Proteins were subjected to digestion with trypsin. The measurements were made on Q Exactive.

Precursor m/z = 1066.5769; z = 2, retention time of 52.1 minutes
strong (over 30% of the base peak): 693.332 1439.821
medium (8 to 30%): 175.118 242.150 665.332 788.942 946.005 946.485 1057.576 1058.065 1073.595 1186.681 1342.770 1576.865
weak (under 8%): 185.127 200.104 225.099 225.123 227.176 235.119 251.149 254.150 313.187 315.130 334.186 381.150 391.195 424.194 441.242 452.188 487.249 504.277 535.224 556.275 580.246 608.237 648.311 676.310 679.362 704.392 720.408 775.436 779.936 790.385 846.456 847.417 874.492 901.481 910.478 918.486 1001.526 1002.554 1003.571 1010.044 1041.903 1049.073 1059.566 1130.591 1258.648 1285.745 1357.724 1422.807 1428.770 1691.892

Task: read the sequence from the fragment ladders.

With a charge of 2+, the precursor at m/z 1066.5769 amounts to 2131.139 Da as a neutral molecule.

y series, C-terminal residue first, counted from water plus a proton (19.018):
y1 175.118: +156.100 = R
y3 391.195: +216.077 = a gap that fits C + L/I, or D + T, or E + S (order open)
y4 504.277: +113.082 = L/I
y6 704.392: +200.115 = a gap that fits L/I + S, or T + V (order open)
y7 775.436: +71.044 = A
y8 874.492: +99.056 = V
y9 1002.554: +128.062 = Q
y10 1073.595: +71.041 = A
y11 1186.681: +113.086 = L/I
y12 1285.745: +99.064 = V
y13 1342.770: +57.025 = G
y14 1439.821: +97.051 = P
y15 1576.865: +137.044 = H
y16 1691.892: +115.027 = D
Gap from the last y ion to MH+: 440.25 = a gap that this step does not resolve

The b ladder begins at 1.007 (a proton) and is read from the N-terminus:
b2 242.150: +241.143 = a gap that fits L/I + Q (order open)
b3 313.187: +71.037 = A
b4 441.242: +128.055 = Q
b5 556.275: +115.033 = D
b6 693.332: +137.057 = H
b7 790.385: +97.053 = P
b8 847.417: +57.032 = G
b9 946.485: +99.068 = V
b10 1059.566: +113.081 = L/I
b11 1130.591: +71.025 = A
b12 1258.648: +128.057 = Q
b13 1357.724: +99.076 = V
b14 1428.770: +71.046 = A

Putting the steps together: [gap 241.143]AQDHPGVLAQVA[gap 200.115]L[gap 216.077]R. This is not a full sequence. Any L could be I.

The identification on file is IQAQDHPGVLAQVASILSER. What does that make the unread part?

IQ accounts for the 241.143 gap (calc. 241.143).
SI accounts for the 200.115 gap (calc. 200.116).
SE accounts for the 216.077 gap (calc. 216.075).
Peptide mass: 2131.139 Da (calculated).

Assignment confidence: 0.99
Explained peaks: 175.118 (y1), 391.195 (y3), 504.277 (y4), 704.392 (y6), 775.436 (y7), 874.492 (y8), 1002.554 (y9), 1073.595 (y10), 1186.681 (y11), 1285.745 (y12), 1342.770 (y13), 1439.821 (y14), 720.408 (y14^2), 1576.865 (y15), 788.942 (y15^2), 1691.892 (y16), 846.456 (y16^2), 910.478 (y17^2), 946.005 (y18^2), 1010.044 (y19^2), 242.150 (b2), 313.187 (b3), 441.242 (b4), 556.275 (b5), 693.332 (b6), 790.385 (b7), 847.417 (b8), 946.485 (b9), 1059.566 (b10), 1130.591 (b11), 1258.648 (b12), 1357.724 (b13), 679.362 (b13^2), 1428.770 (b14), 487.249 (y4-NH3), 1422.807 (y14-NH3), 779.936 (y15-H2O^2), 901.481 (y17-H2O^2), 1001.526 (y19-NH3^2), 225.123 (b2-NH3), 676.310 (b6-NH3), 665.332 (a6), 1057.576 (parent-H2O^2), 1058.065 (parent-NH3^2), 185.127 (internal LA), 200.104 (internal QA), 227.176 (internal IL), 235.119 (internal HP), 254.150 (internal PGV), 315.130 (internal AQD), 381.150 (internal QDH), 452.188 (internal AQDH)